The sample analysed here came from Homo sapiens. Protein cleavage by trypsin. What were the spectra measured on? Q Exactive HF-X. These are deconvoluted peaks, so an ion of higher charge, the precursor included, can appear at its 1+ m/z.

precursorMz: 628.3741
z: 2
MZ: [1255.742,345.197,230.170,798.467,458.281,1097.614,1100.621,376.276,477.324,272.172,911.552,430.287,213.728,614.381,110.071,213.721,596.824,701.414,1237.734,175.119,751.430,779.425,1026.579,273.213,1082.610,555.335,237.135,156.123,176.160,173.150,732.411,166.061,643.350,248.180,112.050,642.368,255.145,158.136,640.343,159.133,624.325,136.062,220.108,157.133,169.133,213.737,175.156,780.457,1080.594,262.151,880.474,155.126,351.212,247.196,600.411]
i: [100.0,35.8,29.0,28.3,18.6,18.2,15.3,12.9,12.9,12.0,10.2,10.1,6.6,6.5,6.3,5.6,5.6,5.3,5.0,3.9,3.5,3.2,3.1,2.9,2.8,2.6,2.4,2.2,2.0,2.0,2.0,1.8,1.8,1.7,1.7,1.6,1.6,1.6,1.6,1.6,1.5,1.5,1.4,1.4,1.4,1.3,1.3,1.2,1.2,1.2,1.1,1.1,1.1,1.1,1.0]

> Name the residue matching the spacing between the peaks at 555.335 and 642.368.
The gap equals 87.033 and corresponds to serine (S), which has a residue mass of 87.032.

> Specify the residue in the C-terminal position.
It is lysine (K).

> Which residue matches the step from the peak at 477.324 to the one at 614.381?
The residue mass of histidine (H) is 137.059, which matches the gap of 137.057.

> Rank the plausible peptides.
1. [TMT6plex]-DLPSHTK[TMT6plex]	almost certain

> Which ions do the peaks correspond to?
* 110.07 = immonium H
* 230.17 = tag ion
* 345.20 = b1
* 351.21 = y4 2+
* 376.28 = y1
* 430.29 = a2
* 458.28 = b2
* 477.32 = y2
* 555.34 = b3
* 614.38 = y3
* 642.37 = b4
* 701.41 = y4
* 751.43 = a5
* 779.43 = b5
* 780.46 = y5-H2O
* 798.47 = y5
* 880.47 = b6
* 911.55 = y6
* 1255.74 = p

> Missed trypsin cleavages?
None.

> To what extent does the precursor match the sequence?
With a calculated m/z of 628.3742, the error comes to -0.1 ppm.